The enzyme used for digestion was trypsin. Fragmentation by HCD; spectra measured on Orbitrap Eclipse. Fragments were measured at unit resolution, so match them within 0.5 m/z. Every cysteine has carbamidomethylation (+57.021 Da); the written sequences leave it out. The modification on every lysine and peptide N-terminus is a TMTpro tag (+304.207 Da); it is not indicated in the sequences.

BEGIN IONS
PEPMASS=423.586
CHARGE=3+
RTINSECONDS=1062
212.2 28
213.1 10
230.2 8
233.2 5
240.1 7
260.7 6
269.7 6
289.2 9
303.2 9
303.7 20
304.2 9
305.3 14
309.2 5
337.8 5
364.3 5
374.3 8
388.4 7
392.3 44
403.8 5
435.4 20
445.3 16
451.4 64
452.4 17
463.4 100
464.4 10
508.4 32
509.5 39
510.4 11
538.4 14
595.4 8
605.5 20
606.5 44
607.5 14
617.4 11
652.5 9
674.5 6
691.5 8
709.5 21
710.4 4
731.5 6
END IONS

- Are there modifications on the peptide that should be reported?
  Modifications to report: none.

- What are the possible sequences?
  SAPGGGSK
Conf.: 0.99
Not ruled out: none in contention

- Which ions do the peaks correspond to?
  269.7 is y2²⁺ | 309.2 is b4²⁺ | 337.8 is b5²⁺ | 364.3 is a1 | 392.3 is b1 | 403.8 is y6²⁺ | 435.4 is a2 | 445.3 is b2-H2O | 451.4 is y1 | 452.4 is y1 isotope | 463.4 is b2 | 464.4 is b2 isotope | 538.4 is y2 | 595.4 is y3 | 617.4 is b4 | 652.5 is y4 | 674.5 is b5 | 691.5 is y5-H2O | 709.5 is y5 | 710.4 is y5 isotope | 731.5 is b6

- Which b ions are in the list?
  b1, b2, b4, b5 and b6.